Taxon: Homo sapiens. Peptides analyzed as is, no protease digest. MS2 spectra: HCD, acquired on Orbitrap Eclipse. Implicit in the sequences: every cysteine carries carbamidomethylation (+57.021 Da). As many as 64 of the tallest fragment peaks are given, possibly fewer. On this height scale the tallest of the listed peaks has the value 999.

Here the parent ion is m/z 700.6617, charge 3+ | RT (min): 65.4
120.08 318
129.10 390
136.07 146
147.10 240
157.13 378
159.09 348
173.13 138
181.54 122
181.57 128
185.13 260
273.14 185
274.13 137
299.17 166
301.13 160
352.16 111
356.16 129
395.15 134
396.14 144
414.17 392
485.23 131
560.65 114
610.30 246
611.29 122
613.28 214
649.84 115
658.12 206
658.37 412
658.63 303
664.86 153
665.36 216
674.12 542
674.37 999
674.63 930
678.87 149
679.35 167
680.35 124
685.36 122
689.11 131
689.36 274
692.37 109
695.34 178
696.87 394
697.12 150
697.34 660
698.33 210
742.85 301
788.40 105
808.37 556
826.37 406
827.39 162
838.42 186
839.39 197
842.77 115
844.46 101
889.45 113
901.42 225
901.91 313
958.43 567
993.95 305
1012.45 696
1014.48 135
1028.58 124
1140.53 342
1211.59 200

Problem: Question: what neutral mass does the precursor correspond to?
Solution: Using (m/z − 1.00728) × 3, the mass is 2098.963 Da.

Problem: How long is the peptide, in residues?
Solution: Its length is 17 residues.

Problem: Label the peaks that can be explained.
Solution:
y5: 610.30
y6 +S: 697.34
y7 +E: 826.37
y8 +W: 1012.45
y9 +K: 1140.53
y10 +A: 1211.59
y12²⁺ +CL: 742.85
y13²⁺ +M: 808.37
y14²⁺ +W: 901.42
y15²⁺ +N: 958.43
y16²⁺ +A: 993.95
b2 +LA: 185.13
b3 +N: 299.17
a2: 157.13
immonium Y: 136.07
immonium W: 159.09

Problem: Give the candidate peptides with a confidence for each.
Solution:
  LANWMCLAKWESGYNTR (prob. 0.99)

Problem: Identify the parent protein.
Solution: Lysozyme C (LYZ, P61626), residues 43 to 59.

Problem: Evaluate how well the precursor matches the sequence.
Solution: Since the calculated m/z is 700.6645, the error works out to -4.0 ppm.

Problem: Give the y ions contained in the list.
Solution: y5, y6, y7, y8, y9, y10, y12, y13, y14, y15 and y16.